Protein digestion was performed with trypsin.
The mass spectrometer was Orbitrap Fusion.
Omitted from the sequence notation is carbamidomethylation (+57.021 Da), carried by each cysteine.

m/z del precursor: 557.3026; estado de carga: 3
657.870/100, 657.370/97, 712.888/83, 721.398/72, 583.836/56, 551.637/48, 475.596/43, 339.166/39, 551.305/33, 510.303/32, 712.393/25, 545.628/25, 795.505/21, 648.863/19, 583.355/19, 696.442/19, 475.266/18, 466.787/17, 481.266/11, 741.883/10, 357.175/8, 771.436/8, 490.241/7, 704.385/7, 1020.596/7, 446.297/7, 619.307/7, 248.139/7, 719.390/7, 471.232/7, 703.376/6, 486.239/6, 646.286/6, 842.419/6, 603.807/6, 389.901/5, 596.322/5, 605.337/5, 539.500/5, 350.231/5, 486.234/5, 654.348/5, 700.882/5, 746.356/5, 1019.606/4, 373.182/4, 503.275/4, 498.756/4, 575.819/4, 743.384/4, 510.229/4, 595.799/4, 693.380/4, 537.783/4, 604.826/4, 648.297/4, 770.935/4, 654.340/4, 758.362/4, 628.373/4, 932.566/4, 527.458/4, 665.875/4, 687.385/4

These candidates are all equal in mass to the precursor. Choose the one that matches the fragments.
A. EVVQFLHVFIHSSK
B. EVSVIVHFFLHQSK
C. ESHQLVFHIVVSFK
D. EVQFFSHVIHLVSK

Answer: D
Matched ions (b and y): 2 for A, 2 for B, 1 for C and 13 for D.

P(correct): 99%
Peak identities: 446.297 y(4), 583.355 y(5), 696.442 y(6), 795.505 y(7), 932.566 y(8), 466.787 y(8)²⁺, 1019.606 y(9), 510.303 y(9)²⁺, 583.836 y(10)²⁺, 657.370 y(11)²⁺, 721.398 y(12)²⁺, 481.266 y(12)³⁺, 770.935 y(13)²⁺, 357.175 b(3), 648.863 y(11)-NH3²⁺, 712.393 y(12)-H2O²⁺, 712.888 y(12)-NH3²⁺, 339.166 b(3)-H2O, 486.234 b(4)-H2O, 603.807 b(10)-H2O²⁺, 551.305 precursor-H2O³⁺, 471.232 FSHV internal, 551.637 precursor-H2O³⁺ isotope, 657.870 y(11)²⁺ isotope, 771.436 y(13)²⁺ isotope